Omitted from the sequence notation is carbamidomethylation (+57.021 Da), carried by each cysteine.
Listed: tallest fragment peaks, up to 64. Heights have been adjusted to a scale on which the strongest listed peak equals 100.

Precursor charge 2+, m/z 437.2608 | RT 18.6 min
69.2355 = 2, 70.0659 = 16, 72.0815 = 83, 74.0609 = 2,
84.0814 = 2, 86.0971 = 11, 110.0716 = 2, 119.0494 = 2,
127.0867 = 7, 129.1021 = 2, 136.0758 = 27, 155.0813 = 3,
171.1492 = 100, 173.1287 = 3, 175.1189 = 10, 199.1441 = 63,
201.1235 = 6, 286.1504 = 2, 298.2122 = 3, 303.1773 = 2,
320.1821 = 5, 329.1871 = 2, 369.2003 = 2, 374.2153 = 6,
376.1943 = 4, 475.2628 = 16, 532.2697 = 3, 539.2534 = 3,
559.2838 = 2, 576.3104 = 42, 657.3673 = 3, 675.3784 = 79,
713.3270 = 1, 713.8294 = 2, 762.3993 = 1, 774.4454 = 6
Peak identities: a2 (171.1492), immonium V (72.0815), y6 (675.3784), b2 (199.1441), y5 (576.3104), y4 (475.2628), y1 (175.1189), y3 (374.2153), internal-VT (201.1235), y7 (774.4454), internal-VT-CO (173.1287), b3 (298.2122), y6-H2O (657.3673), y6-H2O++ (329.1871), y5-NH3 (559.2838), y2 (303.1773), y2-NH3 (286.1504), immonium T (74.0609)
Leading candidate: VVVTTAQR
Conf.: almost certain
Chemical formula: C37H68N12O12
Calculated monoisotopic mass: 872.5080 Da
Precursor error: -1.1 ppm
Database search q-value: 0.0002

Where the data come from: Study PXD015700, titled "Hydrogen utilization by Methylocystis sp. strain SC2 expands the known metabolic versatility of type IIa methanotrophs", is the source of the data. Organism(s): Methylocystis hydrogenophila. Experimental condition: strain: SC2; material: cells. Digested with trypsin. The experiment used Q Exactive as its mass spectrometer.